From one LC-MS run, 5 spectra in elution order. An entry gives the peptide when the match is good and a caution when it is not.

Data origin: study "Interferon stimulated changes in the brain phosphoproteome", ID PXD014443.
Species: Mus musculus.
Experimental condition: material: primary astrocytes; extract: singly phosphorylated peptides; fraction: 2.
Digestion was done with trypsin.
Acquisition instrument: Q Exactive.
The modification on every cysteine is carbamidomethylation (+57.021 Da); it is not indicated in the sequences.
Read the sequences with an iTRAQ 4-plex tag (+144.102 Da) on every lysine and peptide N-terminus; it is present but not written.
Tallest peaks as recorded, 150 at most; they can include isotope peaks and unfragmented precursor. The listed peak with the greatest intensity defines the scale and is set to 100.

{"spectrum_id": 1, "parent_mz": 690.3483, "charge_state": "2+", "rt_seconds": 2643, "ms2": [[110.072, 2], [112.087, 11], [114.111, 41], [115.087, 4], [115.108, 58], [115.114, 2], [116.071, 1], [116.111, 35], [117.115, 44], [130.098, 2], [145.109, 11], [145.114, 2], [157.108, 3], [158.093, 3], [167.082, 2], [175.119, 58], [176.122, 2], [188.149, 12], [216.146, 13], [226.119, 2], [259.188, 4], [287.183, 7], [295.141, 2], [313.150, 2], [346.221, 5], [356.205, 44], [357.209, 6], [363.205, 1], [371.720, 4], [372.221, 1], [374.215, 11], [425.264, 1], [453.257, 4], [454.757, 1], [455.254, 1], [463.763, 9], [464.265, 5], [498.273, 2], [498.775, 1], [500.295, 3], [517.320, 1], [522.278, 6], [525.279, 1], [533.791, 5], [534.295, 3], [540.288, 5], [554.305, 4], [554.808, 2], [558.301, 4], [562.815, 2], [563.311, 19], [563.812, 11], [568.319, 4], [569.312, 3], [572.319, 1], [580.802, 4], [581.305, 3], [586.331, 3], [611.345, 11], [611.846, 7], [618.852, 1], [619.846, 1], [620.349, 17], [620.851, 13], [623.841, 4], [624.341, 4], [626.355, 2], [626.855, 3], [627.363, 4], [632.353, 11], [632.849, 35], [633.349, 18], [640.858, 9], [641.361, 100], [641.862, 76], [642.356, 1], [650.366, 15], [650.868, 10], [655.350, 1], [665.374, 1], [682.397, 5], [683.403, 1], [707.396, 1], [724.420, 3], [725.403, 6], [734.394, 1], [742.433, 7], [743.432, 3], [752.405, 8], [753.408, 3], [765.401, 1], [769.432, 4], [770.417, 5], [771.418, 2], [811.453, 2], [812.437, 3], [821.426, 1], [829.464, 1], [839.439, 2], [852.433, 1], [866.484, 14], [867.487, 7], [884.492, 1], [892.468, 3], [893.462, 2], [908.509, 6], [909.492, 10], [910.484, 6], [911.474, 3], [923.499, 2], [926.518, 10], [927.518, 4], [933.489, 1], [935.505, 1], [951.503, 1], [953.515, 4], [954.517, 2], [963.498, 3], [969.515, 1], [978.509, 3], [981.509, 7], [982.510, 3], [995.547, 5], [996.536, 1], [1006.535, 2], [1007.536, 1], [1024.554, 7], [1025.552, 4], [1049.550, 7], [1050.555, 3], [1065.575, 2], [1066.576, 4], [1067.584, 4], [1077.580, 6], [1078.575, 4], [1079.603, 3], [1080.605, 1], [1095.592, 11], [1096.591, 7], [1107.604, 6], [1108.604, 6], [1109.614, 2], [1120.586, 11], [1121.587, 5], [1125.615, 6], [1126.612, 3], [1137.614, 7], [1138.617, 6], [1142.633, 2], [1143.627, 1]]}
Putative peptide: AAS(ph)PSPQSVRR (confidence 0.99)
Intensity explained: 60%; Cleavages seen: 7 of 10; Order taken from the database: P6-Q7, S8-R10
Fragment matches: imm R-NH3 at 112.087 | tag reporter at 114.111 | tag reporter at 115.108 | tag reporter at 115.114 | tag reporter at 116.111 | tag reporter at 117.115 | tag ion at 145.109 | y1-H2O at 157.108 | y1-NH3 at 158.093 | y1 at 175.119 | y1 iso1 at 176.122 | a1 at 188.149 | b1 at 216.146 | int. PQ at 226.119 | a2 at 259.188 | b2 at 287.183 | int. SPQ-H2O at 295.141 | int. SPQ at 313.150 | b3-H3PO4 at 356.205 | b3-H3PO4 iso1 at 357.209 | y6-NH3^2 at 363.205 | y6^2 at 371.720 | y6^2 iso1 at 372.221 | b4-H3PO4 at 453.257 | y8-H2O^2 at 454.757 | y8-H2O^2 iso1 at 455.254 | y8^2 at 463.763 | y8^2 iso1 at 464.265 | y9-H3PO4^2 at 498.273 | y9-H3PO4^2 iso1 at 498.775 | y4-NH3 at 500.295 | y4 at 517.320 | y10-H3PO4^2 at 533.791 | y10-H3PO4^2 iso1 at 534.295 | b5-H3PO4 at 540.288 | b10-H3PO4^2 at 554.305 | b10-H3PO4^2 iso1 at 554.808 | int. PQSVR at 568.319 | y5-H2O at 627.363 | precursor-H3PO4^2 at 641.361 | precursor-H3PO4^2 iso1 at 641.862 | y6-H2O at 724.420 | y6-NH3 at 725.403 | y6 at 742.433 | y6 iso1 at 743.432 | b7-H3PO4 at 765.401 | y7-H2O at 811.453 | y7-NH3 at 812.437 | y7 at 829.464 | b8-H3PO4 at 852.433 | y8-H2O at 908.509 | y8-NH3 at 909.492 | y8 at 926.518 | y8 iso1 at 927.518 | b9-H3PO4 at 951.503 | y9-H3PO4 at 995.547 | y10-H3PO4 at 1066.576 | y10-H3PO4 iso1 at 1067.584 | b10-H3PO4 at 1107.604 | b10-H3PO4 iso1 at 1108.604 | b10-H3PO4 iso2 at 1109.614

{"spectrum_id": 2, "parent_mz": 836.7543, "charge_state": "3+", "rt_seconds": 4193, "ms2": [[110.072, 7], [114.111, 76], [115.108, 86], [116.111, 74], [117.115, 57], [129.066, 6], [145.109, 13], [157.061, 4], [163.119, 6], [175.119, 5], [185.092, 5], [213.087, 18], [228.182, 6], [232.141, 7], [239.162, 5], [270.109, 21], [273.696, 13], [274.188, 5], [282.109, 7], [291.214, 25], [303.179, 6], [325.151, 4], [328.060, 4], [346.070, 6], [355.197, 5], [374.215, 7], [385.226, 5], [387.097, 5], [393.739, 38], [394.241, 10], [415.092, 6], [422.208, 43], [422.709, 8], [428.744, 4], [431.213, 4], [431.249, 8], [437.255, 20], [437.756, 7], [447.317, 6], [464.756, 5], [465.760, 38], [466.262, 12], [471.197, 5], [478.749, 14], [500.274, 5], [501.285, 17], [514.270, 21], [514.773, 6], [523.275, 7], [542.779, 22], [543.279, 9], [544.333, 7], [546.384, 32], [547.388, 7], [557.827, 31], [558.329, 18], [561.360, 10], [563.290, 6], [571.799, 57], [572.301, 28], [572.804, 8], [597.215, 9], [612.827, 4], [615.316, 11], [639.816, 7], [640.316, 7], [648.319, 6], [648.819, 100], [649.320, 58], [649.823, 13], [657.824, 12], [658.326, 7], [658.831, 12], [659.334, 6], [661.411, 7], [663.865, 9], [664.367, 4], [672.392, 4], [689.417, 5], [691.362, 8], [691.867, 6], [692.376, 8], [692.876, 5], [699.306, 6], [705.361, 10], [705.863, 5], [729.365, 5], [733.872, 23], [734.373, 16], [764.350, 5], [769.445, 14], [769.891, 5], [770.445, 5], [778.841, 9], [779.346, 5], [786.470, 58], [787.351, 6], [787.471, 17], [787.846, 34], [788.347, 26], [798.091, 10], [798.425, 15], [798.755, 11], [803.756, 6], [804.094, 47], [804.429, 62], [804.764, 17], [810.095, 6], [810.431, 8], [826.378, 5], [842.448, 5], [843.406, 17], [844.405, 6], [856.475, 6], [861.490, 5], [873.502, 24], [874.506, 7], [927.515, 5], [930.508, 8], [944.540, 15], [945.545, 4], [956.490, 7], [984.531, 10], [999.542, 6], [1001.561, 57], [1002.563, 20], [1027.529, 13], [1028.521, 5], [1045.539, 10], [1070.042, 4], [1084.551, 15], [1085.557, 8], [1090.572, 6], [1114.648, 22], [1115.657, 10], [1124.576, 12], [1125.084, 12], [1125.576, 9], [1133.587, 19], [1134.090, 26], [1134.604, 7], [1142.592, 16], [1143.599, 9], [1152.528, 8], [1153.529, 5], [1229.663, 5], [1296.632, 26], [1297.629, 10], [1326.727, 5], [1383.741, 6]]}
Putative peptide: SAAS(ph)REDLAGPDIGASPQGGRK (confidence 0.98)
Intensity explained: 67%; Cleavages seen: 17 of 21; Order taken from the database: R5-D7, L8-A9
Fragment matches: tag reporter at 114.111 | tag reporter at 115.108 | tag reporter at 116.111 | tag reporter at 117.115 | int. AG at 129.066 | tag ion at 145.109 | int. SP at 185.092 | int. PD at 213.087 | b1 at 232.141 | int. GPD at 270.109 | y1-NH3 at 274.188 | y1 at 291.214 | b2 at 303.179 | b3 at 374.215 | y6-NH3^2 at 385.226 | y6^2 at 393.739 | y6^2 iso1 at 394.241 | b7-H3PO4^2 at 422.208 | b7-H3PO4^2 iso1 at 422.709 | y7-NH3^2 at 428.744 | y7^2 at 437.255 | y7^2 iso1 at 437.756 | y2 at 447.317 | b7^2 at 471.197 | b8-H3PO4^2 at 478.749 | y9^2 at 501.285 | b9-H3PO4^2 at 514.270 | b9-H3PO4^2 iso1 at 514.773 | b10-H3PO4^2 at 542.779 | b10-H3PO4^2 iso1 at 543.279 | y4-NH3 at 544.333 | y10^2 at 557.827 | y10^2 iso1 at 558.329 | y4 at 561.360 | b12-H3PO4^2 at 648.819 | b12-H3PO4^2 iso1 at 649.320 | b12-H3PO4^2 iso2 at 649.823 | y12^2 at 663.865 | y12^2 iso1 at 664.367 | y5-NH3 at 672.392 | y5 at 689.417 | y13^2 at 692.376 | y13^2 iso1 at 692.876 | b13-H3PO4^2 at 705.361 | b13-H3PO4^2 iso1 at 705.863 | b14-H3PO4^2 at 733.872 | b14-H3PO4^2 iso1 at 734.373 | y6-NH3 at 769.445 | y6-NH3 iso1 at 770.445 | y6 at 786.470 | y6 iso1 at 787.471 | precursor-H3PO4^3 at 804.094 | precursor-H3PO4^3 iso1 at 804.429 | precursor-H3PO4^3 iso2 at 804.764 | b7-H3PO4 at 843.406 | b7-H3PO4 iso1 at 844.405 | y7-NH3 at 856.475 | y7 at 873.502 | y7 iso1 at 874.506 | y8-NH3 at 927.515 | y8 at 944.540 | y8 iso1 at 945.545 | b8-H3PO4 at 956.490 | y18^2 at 984.531 | y9 at 1001.561 | y9 iso1 at 1002.563 | b9-H3PO4 at 1027.529 | b10-H3PO4 at 1084.551 | b10-H3PO4 iso1 at 1085.557 | y10 at 1114.648 | y10 iso1 at 1115.657 | y11 at 1229.663 | b12-H3PO4 at 1296.632 | b12-H3PO4 iso1 at 1297.629 | y12 at 1326.727 | y13 at 1383.741

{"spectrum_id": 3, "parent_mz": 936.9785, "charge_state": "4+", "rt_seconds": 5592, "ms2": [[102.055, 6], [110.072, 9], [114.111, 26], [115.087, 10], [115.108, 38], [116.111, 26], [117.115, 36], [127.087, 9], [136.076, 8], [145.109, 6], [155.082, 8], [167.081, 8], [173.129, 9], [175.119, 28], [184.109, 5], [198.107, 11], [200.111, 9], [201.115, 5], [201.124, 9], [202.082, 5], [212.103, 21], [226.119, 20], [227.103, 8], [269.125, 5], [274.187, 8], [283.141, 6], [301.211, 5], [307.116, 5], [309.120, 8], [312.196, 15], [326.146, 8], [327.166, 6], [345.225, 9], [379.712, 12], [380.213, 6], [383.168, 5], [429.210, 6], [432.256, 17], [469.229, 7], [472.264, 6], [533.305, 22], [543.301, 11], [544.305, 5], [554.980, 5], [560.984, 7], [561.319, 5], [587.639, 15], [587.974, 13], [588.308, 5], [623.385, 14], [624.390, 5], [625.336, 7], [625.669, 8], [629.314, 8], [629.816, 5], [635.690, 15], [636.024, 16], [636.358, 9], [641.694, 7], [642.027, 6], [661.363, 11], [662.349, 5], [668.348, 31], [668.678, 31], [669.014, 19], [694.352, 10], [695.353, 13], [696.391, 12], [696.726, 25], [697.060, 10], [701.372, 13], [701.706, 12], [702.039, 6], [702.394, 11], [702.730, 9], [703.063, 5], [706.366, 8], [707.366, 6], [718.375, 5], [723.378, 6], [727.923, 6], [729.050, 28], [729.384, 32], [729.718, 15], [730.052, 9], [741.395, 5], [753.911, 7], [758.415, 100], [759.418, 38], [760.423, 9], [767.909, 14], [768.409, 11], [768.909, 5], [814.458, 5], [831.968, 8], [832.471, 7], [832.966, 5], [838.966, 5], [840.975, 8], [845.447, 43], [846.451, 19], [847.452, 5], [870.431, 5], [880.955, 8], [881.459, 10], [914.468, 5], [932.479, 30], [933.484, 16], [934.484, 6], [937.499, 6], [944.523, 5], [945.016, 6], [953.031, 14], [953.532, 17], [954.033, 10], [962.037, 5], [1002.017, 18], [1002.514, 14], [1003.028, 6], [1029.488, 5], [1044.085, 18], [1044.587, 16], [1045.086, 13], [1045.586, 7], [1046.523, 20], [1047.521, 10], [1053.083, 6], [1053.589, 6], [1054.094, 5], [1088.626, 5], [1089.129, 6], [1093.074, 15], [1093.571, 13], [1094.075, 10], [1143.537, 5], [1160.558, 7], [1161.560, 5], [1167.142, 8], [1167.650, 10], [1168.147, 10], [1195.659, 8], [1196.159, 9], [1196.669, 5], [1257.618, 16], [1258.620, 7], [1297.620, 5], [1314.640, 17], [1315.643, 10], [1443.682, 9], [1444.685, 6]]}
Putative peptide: RPRS(ph)PGSNSKVPEIEVTVEGPNNSSPQTSAVR (confidence 0.98)
Intensity explained: 71%; Cleavages seen: 21 of 31; Order taken from the database: P2-K10, P12-E13, T17-V18
Fragment matches: imm E at 102.055 | tag reporter at 114.111 | tag reporter at 115.108 | tag reporter at 116.111 | tag reporter at 117.115 | int. PG-CO at 127.087 | tag ion at 145.109 | int. PG at 155.082 | int. VT-CO at 173.129 | y1 at 175.119 | int. PN-CO at 184.109 | int. VT at 201.124 | int. SN at 202.082 | int. PN at 212.103 | int. PQ at 226.119 | int. PE at 227.103 | int. GPN at 269.125 | y2 at 274.187 | b1 at 301.211 | b4-H3PO4^2 at 312.196 | int. PNN at 326.146 | int. PQT at 327.166 | y3 at 345.225 | y7^2 at 379.712 | y7^2 iso1 at 380.213 | int. GPNN at 383.168 | y4 at 432.256 | int. PEIE at 469.229 | y5 at 533.305 | b13^3 at 587.639 | b13^3 iso1 at 587.974 | b13^3 iso2 at 588.308 | b4-H3PO4 at 623.385 | b4-H3PO4 iso1 at 624.390 | b14^3 at 625.336 | b14^3 iso1 at 625.669 | y12^2 at 629.314 | y12^2 iso1 at 629.816 | y6 at 661.363 | b15^3 at 668.348 | b15^3 iso1 at 668.678 | b15^3 iso2 at 669.014 | b16^3 at 701.372 | b16^3 iso1 at 701.706 | b16^3 iso2 at 702.039 | b10^2 at 718.375 | y7-NH3 at 741.395 | y7 at 758.415 | y7 iso1 at 759.418 | y7 iso2 at 760.423 | b11^2 at 767.909 | b11^2 iso1 at 768.409 | b11^2 iso2 at 768.909 | b13-H3PO4^2 at 831.968 | b13-H3PO4^2 iso1 at 832.471 | b13-H3PO4^2 iso2 at 832.966 | y8 at 845.447 | y8 iso1 at 846.451 | y8 iso2 at 847.452 | b13^2 at 880.955 | b13^2 iso1 at 881.459 | y9-H2O at 914.468 | y9 at 932.479 | y9 iso1 at 933.484 | y9 iso2 at 934.484 | b15-H3PO4^2 at 953.031 | b15-H3PO4^2 iso1 at 953.532 | b15-H3PO4^2 iso2 at 954.033 | b15^2 at 1002.017 | b15^2 iso1 at 1002.514 | y10-NH3 at 1029.488 | y10 at 1046.523 | y10 iso1 at 1047.521 | b17-H3PO4^2 at 1053.083 | b17-H3PO4^2 iso1 at 1053.589 | b17-H3PO4^2 iso2 at 1054.094 | b17-H2O^2 at 1093.074 | b17-H2O^2 iso1 at 1093.571 | b17-H2O^2 iso2 at 1094.075 | y11-NH3 at 1143.537 | y11 at 1160.558 | y11 iso1 at 1161.560 | b19-H3PO4^2 at 1167.142 | b19-H3PO4^2 iso1 at 1167.650 | b19-H3PO4^2 iso2 at 1168.147 | b20-H3PO4^2 at 1195.659 | b20-H3PO4^2 iso1 at 1196.159 | b20-H3PO4^2 iso2 at 1196.669 | y12 at 1257.618 | y12 iso1 at 1258.620 | y13-NH3 at 1297.620 | y13 at 1314.640 | y13 iso1 at 1315.643 | y14 at 1443.682 | y14 iso1 at 1444.685

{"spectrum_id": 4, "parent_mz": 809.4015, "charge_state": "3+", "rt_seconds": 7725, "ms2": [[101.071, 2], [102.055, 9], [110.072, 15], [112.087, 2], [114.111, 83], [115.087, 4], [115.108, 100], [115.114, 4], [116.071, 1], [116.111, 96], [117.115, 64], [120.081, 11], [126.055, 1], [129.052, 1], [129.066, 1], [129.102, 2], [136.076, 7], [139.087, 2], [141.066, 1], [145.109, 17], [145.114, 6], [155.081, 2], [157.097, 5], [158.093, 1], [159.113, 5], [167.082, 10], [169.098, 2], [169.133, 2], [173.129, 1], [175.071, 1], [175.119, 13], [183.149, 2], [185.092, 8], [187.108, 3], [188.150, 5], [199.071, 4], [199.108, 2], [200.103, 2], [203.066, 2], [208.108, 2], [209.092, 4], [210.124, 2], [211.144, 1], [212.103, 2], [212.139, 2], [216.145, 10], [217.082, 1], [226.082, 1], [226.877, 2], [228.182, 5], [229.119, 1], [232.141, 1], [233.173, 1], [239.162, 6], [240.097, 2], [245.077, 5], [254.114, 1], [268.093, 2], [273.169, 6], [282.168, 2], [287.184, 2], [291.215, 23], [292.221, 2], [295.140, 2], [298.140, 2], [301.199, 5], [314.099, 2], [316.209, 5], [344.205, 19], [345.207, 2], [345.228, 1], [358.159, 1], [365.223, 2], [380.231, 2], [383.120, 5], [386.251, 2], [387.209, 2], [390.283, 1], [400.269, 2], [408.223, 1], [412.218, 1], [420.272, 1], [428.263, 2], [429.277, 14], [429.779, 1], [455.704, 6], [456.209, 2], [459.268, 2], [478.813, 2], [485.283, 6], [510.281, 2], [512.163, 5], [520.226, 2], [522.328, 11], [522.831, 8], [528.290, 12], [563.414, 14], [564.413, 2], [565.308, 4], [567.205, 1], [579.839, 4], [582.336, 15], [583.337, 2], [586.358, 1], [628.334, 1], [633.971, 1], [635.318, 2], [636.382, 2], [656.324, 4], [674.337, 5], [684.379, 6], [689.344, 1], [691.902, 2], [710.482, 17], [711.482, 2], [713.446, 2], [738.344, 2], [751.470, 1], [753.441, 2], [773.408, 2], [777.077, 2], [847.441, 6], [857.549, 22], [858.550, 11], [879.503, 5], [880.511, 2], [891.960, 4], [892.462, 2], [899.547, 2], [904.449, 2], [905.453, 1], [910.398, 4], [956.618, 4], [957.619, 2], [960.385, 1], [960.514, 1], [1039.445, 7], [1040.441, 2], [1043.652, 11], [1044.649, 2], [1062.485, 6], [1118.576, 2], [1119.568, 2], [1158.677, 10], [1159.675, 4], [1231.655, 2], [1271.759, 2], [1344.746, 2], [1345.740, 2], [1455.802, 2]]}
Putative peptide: AQPSS(ph)SEDELDSVFFKK (confidence 0.50); AQPSSS(ph)EDELDSVFFKK (confidence 0.45)
Fragment matches (top candidate): imm Q at 101.071 | imm E at 102.055 | tag reporter at 114.111 | tag reporter at 115.108 | tag reporter at 115.114 | tag reporter at 116.111 | tag reporter at 117.115 | imm F at 120.081 | tag ion at 145.109 | a1 at 188.150 | b1 at 216.145 | y1 at 291.215 | y1 iso1 at 292.221 | a2 at 316.209 | b2 at 344.205 | b2 iso1 at 345.207 | int. DEL at 358.159 | y4^2 at 429.277 | y4^2 iso1 at 429.779 | y5^2 at 478.813 | b4-H2O at 510.281 | y6^2 at 522.328 | y6^2 iso1 at 522.831 | b4 at 528.290 | y2 at 563.414 | y2 iso1 at 564.413 | y7^2 at 579.839 | y8^2 at 636.382 | y9-H2O^2 at 691.902 | y3 at 710.482 | y3 iso1 at 711.482 | y4 at 857.549 | y4 iso1 at 858.550 | y5 at 956.618 | y5 iso1 at 957.619 | y6 at 1043.652 | y6 iso1 at 1044.649 | y7 at 1158.677 | y7 iso1 at 1159.675 | y8 at 1271.759

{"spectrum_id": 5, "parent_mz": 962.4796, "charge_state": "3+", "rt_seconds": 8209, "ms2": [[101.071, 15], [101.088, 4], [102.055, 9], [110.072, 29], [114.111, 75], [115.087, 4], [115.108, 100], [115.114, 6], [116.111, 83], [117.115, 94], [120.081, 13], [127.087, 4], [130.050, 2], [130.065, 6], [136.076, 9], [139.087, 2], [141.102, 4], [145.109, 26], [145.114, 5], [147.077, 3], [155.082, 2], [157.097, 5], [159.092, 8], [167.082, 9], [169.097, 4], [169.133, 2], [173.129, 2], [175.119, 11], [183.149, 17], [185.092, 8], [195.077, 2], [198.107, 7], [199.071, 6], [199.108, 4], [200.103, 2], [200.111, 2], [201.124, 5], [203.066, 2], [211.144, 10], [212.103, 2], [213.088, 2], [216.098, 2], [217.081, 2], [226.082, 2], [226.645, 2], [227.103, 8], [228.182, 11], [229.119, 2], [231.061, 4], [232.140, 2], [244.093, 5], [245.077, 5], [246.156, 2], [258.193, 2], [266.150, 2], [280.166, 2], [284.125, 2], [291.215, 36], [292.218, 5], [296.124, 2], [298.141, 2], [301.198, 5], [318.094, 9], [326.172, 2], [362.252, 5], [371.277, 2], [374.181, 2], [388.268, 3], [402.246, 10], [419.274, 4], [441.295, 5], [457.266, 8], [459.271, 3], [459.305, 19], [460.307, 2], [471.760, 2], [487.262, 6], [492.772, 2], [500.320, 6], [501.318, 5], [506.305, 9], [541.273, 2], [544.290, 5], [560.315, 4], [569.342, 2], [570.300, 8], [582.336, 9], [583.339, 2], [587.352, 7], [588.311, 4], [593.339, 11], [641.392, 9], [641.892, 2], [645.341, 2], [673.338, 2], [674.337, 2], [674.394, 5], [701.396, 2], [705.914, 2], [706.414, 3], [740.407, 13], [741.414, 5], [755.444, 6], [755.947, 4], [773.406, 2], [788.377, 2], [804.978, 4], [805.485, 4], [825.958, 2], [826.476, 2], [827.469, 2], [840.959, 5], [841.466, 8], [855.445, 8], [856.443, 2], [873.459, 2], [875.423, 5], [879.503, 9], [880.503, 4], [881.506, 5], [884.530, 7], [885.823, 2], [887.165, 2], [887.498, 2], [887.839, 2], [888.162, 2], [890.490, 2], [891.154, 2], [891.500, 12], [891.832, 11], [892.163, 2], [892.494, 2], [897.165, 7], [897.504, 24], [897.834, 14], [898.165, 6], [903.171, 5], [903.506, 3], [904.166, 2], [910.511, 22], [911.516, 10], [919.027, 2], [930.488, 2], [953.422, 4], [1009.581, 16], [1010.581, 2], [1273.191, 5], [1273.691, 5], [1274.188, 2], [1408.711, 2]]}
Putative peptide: RSSS(ph)ELS(ph)PEVVEKVGLFSSQK (confidence 0.35); RSS(ph)SELS(ph)PEVVEKVGLFSSQK (confidence 0.30); RS(ph)SSELS(ph)PEVVEKVGLFSSQK (confidence 0.20)
Fragment matches (top candidate): imm Q at 101.071 | imm E at 102.055 | tag reporter at 114.111 | tag reporter at 115.108 | tag reporter at 115.114 | tag reporter at 116.111 | tag reporter at 117.115 | imm F at 120.081 | tag ion at 145.109 | y1 at 291.215 | y1 iso1 at 292.218 | int. PEV at 326.172 | y2-NH3 at 402.246 | y2 at 419.274 | b3-H2O at 457.266 | int. VEK at 501.318 | y3 at 506.305 | b4-H3PO4 at 544.290 | y4 at 593.339 | y9^2 at 641.392 | y9^2 iso1 at 641.892 | b5-H3PO4 at 673.338 | y10^2 at 705.914 | y10^2 iso1 at 706.414 | y5 at 740.407 | y5 iso1 at 741.414 | y11^2 at 755.444 | y11^2 iso1 at 755.947 | y12^2 at 804.978 | y12^2 iso1 at 805.485 | int. PEVVEK at 826.476 | y7 at 910.511 | y7 iso1 at 911.516 | b7-H3PO4 at 953.422 | y8 at 1009.581 | y8 iso1 at 1010.581